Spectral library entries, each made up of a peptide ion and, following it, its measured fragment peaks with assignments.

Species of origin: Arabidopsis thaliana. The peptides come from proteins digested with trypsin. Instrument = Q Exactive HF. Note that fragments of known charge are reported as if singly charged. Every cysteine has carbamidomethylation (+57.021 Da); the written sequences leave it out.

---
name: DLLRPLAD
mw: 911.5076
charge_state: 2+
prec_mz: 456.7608
mz_array: [69.0344, 70.0658, 72.0813, 73.0292, 74.0608, 84.0451, 84.0814, 86.0608, 86.0969, 87.0446, 87.0557, 88.0398, 89.0602, 99.0558, 102.0553, 104.0533, 110.0715, 111.0443, 112.0872, 114.0553, 115.0869, 116.0344, 120.0809, 129.1022, 130.0650, 130.0864, 133.0606, 133.0859, 134.0447, 136.0756, 141.1020, 143.1177, 147.1125, 155.0700, 157.1083, 159.0774, 159.0921, 173.0805, 173.1286, 174.0568, 175.1192, 177.1132, 183.1135, 183.1497, 185.1286, 185.1658, 187.0710, 187.0881, 197.1288, 199.1802, 201.1232, 205.0819, 211.1441, 213.1600, 219.1489, 227.0916, 227.1747, 229.1180, 235.1080, 244.0932, 249.6544, 253.1659, 270.1924, 272.1699, 282.1812, 288.2033, 298.1804, 333.1905, 411.2215, 415.2172, 438.2861, 438.3532, 439.2271, 452.3308, 466.2334, 478.2623, 480.3308, 497.2844, 498.3022, 522.3007, 536.3185, 551.3643, 553.3101, 571.3195, 589.3351, 666.4039, 680.4412, 680.4470, 684.4024, 686.3685, 708.4401, 751.4747, 779.4768, 912.3947, 1112.6531, 1256.5614]
intensity_array: [2, 12, 18, 2, 3, 1, 5, 1, 63, 5, 1, 8, 8, 1, 4, 1, 6, 3, 1, 2, 1, 3, 19, 7, 2, 4, 1, 8, 29, 9, 2, 1, 6, 3, 1, 1, 4, 4, 3, 1, 7, 1, 4, 5, 2, 2, 1, 1, 2, 7, 100, 15, 7, 3, 4, 1, 2, 24, 1, 3, 1, 3, 4, 1, 2, 1, 5, 2, 1, 6, 3, 1, 1, 3, 2, 2, 1, 1, 11, 3, 2, 5, 2, 15, 2, 3, 5, 7, 52, 1, 12, 4, 7, 1, 3, 1]
assignment: [null, "immonium P", null, null, null, null, null, null, "immonium L/I", null, null, "a(1)", null, null, null, null, null, null, "immonium R-NH3", null, null, "y(1)-H2O", null, null, null, null, null, null, "y(1)", null, null, null, null, null, null, null, null, null, null, null, null, null, null, "internal PL-CO", "internal LA", null, "y(2)-H2O", null, null, "internal LL-CO", "a(2)", "y(2)", "internal PL", null, null, null, "internal LL", "b(2)", null, null, "b(4)^2", null, "internal LR", null, "internal PLA", null, "b(5)^2", null, null, "y(4)", null, null, null, null, null, null, "internal LLRP", null, "b(4)", null, null, null, "y(5)-H2O", "y(5)", null, null, null, "a(6)", "y(6)", null, "b(6)", null, "b(7)", null, null, null]
Conf.: very strong, 99%

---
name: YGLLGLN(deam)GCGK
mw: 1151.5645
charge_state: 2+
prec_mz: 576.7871
mz_array: [84.0450, 84.0813, 86.0969, 101.0713, 102.0553, 104.0533, 110.0717, 120.0809, 129.0665, 129.1024, 130.0656, 130.0865, 132.0809, 133.0854, 136.0757, 143.1181, 147.1124, 155.0816, 156.0762, 159.0777, 159.0917, 161.0914, 169.1337, 171.1126, 173.1281, 175.1187, 183.1125, 183.1499, 185.1649, 186.0870, 187.0864, 187.1436, 189.0874, 193.0966, 199.1801, 201.1236, 204.1346, 217.1356, 221.0918, 226.1178, 227.1760, 228.1346, 233.0943, 233.1296, 233.1642, 235.0746, 239.1758, 244.1298, 245.1299, 261.1555, 278.1139, 284.1961, 289.1541, 306.1809, 325.1498, 333.0833, 334.1760, 341.2177, 348.1215, 361.1938, 363.1958, 364.1627, 391.1936, 392.1967, 402.2361, 419.2676, 421.1842, 447.2613, 475.1891, 476.2845, 479.2265, 496.6019, 504.2780, 518.2025, 524.2382, 536.2122, 569.2582, 608.2679, 620.5383, 649.2956, 655.2977, 660.7736, 688.3078, 696.3000, 702.3005, 704.4180, 706.3179, 710.3072, 739.3102, 778.3522, 801.3854, 819.4020, 892.4393, 894.4534, 932.4843, 989.5073, 989.5647, 1005.5136, 1134.5573, 1490.6361]
intensity_array: [5, 9, 97, 4, 4, 11, 11, 23, 1, 18, 9, 6, 2, 4, 57, 5, 13, 1, 4, 2, 18, 5, 4, 6, 4, 6, 1, 2, 4, 5, 2, 2, 2, 5, 15, 2, 6, 2, 49, 7, 7, 2, 1, 2, 7, 4, 2, 2, 2, 9, 2, 6, 12, 2, 2, 2, 65, 4, 1, 4, 2, 9, 2, 2, 2, 7, 24, 2, 2, 6, 7, 2, 2, 4, 2, 58, 2, 12, 2, 20, 1, 1, 4, 1, 2, 2, 100, 2, 20, 1, 3, 51, 5, 2, 5, 15, 8, 2, 3, 6]
assignment: [null, "immonium K-NH3", "immonium L/I", null, null, null, null, null, null, "y(1)-H2O", null, "y(1)-NH3", null, null, "immonium Y", "internal GL-CO", "y(1)", null, null, null, null, null, null, "internal GL", null, null, null, null, null, null, null, null, null, "a(2)", "internal LL-CO", null, "y(2)", null, "b(2)", null, "internal LL", null, null, null, null, null, null, null, null, null, null, "internal GLL", null, "a(3)", "y(6)^2", "internal N(deam)GC", "b(3)", "internal GLLG", null, null, null, "y(3)", null, null, null, "a(4)", "y(4)", "b(4)", null, "a(5)", null, null, "b(5)", null, null, "y(5)", null, null, null, "y(6)", null, null, null, null, null, null, "y(7)", null, null, null, null, "y(8)", null, null, "y(9)", "y(10)", null, null, null, null]
Conf.: very strong, 99%